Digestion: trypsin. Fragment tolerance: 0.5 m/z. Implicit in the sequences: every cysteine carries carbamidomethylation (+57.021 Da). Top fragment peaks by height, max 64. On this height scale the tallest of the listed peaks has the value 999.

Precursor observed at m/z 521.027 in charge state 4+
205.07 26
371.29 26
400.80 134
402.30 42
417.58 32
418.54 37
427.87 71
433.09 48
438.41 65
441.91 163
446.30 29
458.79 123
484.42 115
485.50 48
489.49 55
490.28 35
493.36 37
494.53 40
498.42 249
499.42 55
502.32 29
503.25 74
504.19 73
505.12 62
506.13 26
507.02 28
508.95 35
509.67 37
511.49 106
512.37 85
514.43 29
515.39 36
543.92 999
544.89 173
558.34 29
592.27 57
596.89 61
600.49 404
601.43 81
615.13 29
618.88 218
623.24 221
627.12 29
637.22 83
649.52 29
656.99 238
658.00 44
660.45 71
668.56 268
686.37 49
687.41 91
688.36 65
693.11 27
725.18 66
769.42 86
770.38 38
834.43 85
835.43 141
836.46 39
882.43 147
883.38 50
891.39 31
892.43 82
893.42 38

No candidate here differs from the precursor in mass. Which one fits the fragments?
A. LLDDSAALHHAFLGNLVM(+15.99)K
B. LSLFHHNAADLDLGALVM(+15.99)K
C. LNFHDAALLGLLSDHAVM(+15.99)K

C, i.e. LNFHDAALLGLLSDHAVM(+15.99)K.

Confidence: almost certain
Fragment matches:
- 400.80: y11^3+
- 441.91: b8^2+
- 458.79: y8^2+
- 484.42: a4
- 498.42: b9^2+
- 515.39: y9^2+
- 543.92: y10^2+
- 600.49: y11^2+
- 618.88: y17^3+
- 656.99: y12^2+ or y18^3+
- 769.42: b7
- 770.38: b7 isotope
- 882.43: b8
- 883.38: b8 isotope